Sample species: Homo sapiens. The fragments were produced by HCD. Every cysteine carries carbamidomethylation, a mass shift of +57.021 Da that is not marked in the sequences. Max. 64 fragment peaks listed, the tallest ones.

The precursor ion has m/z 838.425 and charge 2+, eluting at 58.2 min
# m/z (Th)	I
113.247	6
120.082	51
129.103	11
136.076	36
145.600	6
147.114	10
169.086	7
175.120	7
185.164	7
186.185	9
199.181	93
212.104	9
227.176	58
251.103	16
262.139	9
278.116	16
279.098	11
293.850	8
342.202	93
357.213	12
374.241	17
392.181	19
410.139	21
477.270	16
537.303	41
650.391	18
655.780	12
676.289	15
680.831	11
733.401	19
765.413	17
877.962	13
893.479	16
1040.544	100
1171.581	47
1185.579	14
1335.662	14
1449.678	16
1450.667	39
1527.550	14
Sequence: LLDYMFQDLYNLK, probability 99%
Explained intensity: 75%; Backbone bonds with an ion: 10 of 12; From protein: Leucine-rich repeat and immunoglobulin-like domain-containing nogo receptor-interacting protein 1 (LINGO1, Q96FE5); Position in protein: 158-170
Ions assigned: 147.114 y1, 374.241 y3, 537.303 y4, 650.391 y5, 765.413 y6, 893.479 y7, 1040.544 y8, 1171.581 y9, 1449.678 y11, 227.176 b2, 342.202 b3, 129.103 y1-H2O, 357.213 y3-NH3, 199.181 a2, 251.103 internal DY-CO, 278.116 internal YN, 279.098 internal DY, 392.181 internal LDY, 410.139 internal DYM, 120.082 imm(F), 136.076 imm(Y)